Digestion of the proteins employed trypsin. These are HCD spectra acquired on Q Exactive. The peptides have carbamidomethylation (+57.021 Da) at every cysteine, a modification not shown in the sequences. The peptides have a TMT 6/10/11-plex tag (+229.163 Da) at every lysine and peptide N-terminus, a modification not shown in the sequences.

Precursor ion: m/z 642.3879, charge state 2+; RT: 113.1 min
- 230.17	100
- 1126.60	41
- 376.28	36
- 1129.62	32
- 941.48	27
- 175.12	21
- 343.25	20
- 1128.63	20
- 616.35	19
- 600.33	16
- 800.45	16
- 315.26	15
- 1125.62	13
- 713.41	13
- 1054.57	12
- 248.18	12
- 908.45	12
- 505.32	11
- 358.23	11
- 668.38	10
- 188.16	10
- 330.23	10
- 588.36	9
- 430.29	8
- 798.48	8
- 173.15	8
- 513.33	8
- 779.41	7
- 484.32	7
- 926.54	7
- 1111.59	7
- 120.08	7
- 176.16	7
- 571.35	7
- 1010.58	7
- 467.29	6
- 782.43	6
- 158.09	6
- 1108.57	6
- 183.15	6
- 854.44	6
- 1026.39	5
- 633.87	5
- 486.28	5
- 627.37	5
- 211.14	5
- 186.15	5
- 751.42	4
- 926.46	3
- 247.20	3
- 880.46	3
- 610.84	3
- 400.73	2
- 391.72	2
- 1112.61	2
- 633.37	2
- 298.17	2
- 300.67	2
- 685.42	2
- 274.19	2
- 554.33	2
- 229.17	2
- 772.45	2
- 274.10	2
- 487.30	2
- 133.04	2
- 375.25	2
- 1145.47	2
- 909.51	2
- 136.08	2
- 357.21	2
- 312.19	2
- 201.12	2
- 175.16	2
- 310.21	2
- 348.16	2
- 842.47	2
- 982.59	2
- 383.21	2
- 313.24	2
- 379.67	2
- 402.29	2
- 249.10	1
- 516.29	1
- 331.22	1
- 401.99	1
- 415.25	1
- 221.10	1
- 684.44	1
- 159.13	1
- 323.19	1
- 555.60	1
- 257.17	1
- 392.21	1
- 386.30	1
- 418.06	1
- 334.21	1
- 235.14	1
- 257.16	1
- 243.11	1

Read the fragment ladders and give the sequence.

Precursor at m/z 642.3879 and 2+, hence neutral mass 1282.761 Da.

y ladder, starting at 19.018 for water plus a proton, read from the C-terminus:
y1 175.12: +156.10 = R
y2 274.19: +99.07 = V
y4 484.32: +210.13 = a gap (could be L/I + P, in either order)
y5 571.35: +87.03 = S
y6 684.44: +113.09 = L/I
y7 798.48: +114.04 = N
y8 926.54: +128.06 = Q
Mass difference, last y ion to MH+: 357.23 = Q with the terminal +229.16

b series, read from the N-terminus, beginning at a proton (1.007):
b1 358.23: +357.22 = Q with the terminal +229.16
b2 486.28: +128.05 = Q
b3 600.33: +114.05 = N
b4 713.41: +113.08 = L/I
b5 800.45: +87.04 = S
b7 1010.58: +210.13 = a gap (could be L/I + P, in either order)
Final b -> MH+ less water: 255.18 = a gap (could be R + V, in either order)

Sequence with mass gaps: QQNLS<gap 210.13>VR. Any L could be I.

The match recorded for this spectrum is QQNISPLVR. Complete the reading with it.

210.13: PL, 210.137 by calculation
The peptide's calculated mass is 1282.756 Da.

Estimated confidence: very high
Interpreted peaks:
y1 175.12
y2 274.19
y4 484.32
y5 571.35
y6 684.44
y7 798.48
y8 926.54
b1 358.23
b2 486.28
b3 600.33
b4 713.41
b5 800.45
b7 1010.58
y1-17 158.09
y2-17 257.16
y4-17 467.29
y5-17 554.33
y6-17^2 334.21
y8-17 909.51
b5-18 782.43
b6-17 880.46
a1 330.23
a4 685.42
a7 982.59
parent-18^2 633.37
parent-17^2 633.87
int(ISP) 298.17
int(PLV) 310.21
whole tag 230.17